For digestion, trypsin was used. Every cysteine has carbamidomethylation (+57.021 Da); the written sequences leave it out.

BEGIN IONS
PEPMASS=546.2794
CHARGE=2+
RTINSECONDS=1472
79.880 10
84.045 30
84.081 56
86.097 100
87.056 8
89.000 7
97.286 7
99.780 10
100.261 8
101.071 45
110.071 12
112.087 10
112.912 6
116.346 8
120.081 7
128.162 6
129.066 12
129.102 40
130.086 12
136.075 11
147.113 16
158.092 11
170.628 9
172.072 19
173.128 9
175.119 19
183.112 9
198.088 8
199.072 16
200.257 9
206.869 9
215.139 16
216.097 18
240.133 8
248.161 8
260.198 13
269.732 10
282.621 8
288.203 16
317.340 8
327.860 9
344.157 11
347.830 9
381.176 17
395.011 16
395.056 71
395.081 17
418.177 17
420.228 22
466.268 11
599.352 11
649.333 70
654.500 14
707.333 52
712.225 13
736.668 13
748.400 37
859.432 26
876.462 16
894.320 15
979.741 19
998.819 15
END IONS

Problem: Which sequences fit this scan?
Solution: TNQVTQCLK
Estimated probability: 99%

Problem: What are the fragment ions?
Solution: [(84.045, "imm. Q-NH3"), (84.081, "imm. K-NH3"), (86.097, "imm. L/I"), (87.056, "imm. N"), (101.071, "imm. Q"), (129.102, "y1-H2O"), (130.086, "y1-NH3"), (147.113, "y1"), (198.088, "b2-H2O"), (199.072, "b2-NH3"), (216.097, "b2"), (260.198, "y2"), (344.157, "b3"), (420.228, "y3"), (649.333, "y5"), (748.400, "y6"), (859.432, "y7-NH3"), (876.462, "y7")]

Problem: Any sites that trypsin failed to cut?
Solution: Missed sites: 0.

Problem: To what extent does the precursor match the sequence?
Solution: From the calculated m/z, 546.2793, an error of +0.1 ppm follows.

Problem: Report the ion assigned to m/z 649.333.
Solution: What appears at m/z 649.333 is y5, namely the last 5 residues (TQCLK), charge 1+.